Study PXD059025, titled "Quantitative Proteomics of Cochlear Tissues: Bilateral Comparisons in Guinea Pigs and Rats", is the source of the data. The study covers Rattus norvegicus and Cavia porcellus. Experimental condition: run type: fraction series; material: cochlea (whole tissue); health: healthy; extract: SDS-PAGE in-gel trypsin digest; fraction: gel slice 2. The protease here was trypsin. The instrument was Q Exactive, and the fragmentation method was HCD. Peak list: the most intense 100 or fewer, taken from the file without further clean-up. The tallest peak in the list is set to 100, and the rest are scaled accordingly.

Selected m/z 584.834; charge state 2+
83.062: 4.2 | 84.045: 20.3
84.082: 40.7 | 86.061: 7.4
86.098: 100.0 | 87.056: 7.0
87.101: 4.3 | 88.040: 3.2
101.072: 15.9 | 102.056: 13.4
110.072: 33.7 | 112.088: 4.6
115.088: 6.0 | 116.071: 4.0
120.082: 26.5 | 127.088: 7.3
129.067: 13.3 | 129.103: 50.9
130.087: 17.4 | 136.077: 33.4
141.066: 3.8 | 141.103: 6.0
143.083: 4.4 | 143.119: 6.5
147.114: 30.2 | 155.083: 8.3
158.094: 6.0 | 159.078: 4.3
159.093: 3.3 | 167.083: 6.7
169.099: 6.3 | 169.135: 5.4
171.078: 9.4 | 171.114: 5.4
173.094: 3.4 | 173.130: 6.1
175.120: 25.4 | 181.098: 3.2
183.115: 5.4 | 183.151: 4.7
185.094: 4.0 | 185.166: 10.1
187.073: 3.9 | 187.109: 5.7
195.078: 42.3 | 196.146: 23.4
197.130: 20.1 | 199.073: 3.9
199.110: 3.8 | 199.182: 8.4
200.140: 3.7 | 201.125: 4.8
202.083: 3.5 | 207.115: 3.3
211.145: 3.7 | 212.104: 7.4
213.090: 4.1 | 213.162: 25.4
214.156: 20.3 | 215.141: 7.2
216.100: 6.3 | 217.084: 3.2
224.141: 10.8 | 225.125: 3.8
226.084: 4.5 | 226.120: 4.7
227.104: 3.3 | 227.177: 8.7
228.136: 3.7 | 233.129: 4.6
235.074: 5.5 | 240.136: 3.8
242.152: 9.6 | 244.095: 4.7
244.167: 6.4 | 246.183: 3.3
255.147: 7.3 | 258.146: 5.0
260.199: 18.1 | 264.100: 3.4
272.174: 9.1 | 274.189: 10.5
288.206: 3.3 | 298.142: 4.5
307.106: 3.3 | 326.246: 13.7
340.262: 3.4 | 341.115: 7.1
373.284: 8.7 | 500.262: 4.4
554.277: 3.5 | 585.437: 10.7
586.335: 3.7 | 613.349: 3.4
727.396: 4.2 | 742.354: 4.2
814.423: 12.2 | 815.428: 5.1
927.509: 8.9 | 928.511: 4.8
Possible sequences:
#1 QIISNLNNPR, 99%
Mods: none
Elemental formula: C49H85N17O16
Calculated monoisotopic mass: 1167.6360 Da
Intensity explained: 28%
Backbone bonds with an ion: 7 of 9
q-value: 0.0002
Peak labels: 86.10 (imm. L/I); 175.12 (y1+); 214.16 (a2+); 84.05 (imm. Q-NH3); 101.07 (a1+); 814.42 (y7+); 224.14 (b2-H2O+); 242.15 (b2+); 272.17 (y2+); 927.51 (y8+); 255.15 (y2-NH3+); 87.06 (imm. N); 158.09 (y1-NH3+); 815.43 (y7+ iso1); 928.51 (y8+ iso1); 112.09 (imm. R-NH3); 500.26 (y4+); 87.10 (imm. L/I iso1); 727.40 (y6+); 225.13 (b2-NH3+); 613.35 (y5+)